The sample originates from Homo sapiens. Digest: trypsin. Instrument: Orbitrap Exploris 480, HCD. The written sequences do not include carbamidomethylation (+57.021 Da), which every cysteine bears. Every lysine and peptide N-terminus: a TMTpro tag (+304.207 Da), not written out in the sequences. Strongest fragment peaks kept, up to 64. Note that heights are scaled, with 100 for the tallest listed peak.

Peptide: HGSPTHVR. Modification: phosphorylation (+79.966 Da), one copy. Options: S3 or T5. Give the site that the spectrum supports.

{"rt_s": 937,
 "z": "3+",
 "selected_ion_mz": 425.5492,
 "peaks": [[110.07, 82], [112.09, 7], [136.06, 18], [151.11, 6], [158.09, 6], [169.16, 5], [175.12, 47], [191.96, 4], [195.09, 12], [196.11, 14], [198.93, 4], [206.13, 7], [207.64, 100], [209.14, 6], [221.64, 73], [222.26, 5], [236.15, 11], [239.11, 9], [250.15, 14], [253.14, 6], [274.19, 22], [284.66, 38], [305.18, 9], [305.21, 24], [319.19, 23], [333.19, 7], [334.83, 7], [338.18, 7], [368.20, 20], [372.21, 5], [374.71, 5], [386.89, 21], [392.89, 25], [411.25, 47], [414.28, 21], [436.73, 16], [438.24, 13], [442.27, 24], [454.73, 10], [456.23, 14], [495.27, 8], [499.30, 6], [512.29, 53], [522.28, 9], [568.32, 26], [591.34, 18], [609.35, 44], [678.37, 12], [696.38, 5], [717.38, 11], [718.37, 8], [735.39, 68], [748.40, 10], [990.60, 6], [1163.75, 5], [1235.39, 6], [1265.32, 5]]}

Agreement with y5²⁺ at 305.18, y4 at 512.29 and y5 at 609.35 is found for S3 but not for T5. Position of the modification: S3. Written out: HGS[Phospho]PTHVR.

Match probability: 99%
Fragment ions: 175.12 (y1); 274.19 (y2); 411.25 (y3); 206.13 (y3²⁺); 512.29 (y4); 609.35 (y5); 305.18 (y5²⁺); 442.27 (b1); 221.64 (b1²⁺); 499.30 (b2); 250.15 (b2²⁺); 158.09 (y1-NH3); 495.27 (y4-NH3); 591.34 (y5-H2O); 678.37 (y6-H3PO4); 735.39 (y7-H3PO4); 368.20 (y7-H3PO4²⁺); 568.32 (b3-H3PO4); 284.66 (b3-H3PO4²⁺); 333.19 (b4-H3PO4²⁺); 414.28 (a1); 392.89 (parent-H3PO4³⁺); 239.11 (TH internal); 338.18 (THV internal); 110.07 (immonium H); 112.09 (immonium R-NH3); 305.21 (cleaved tag)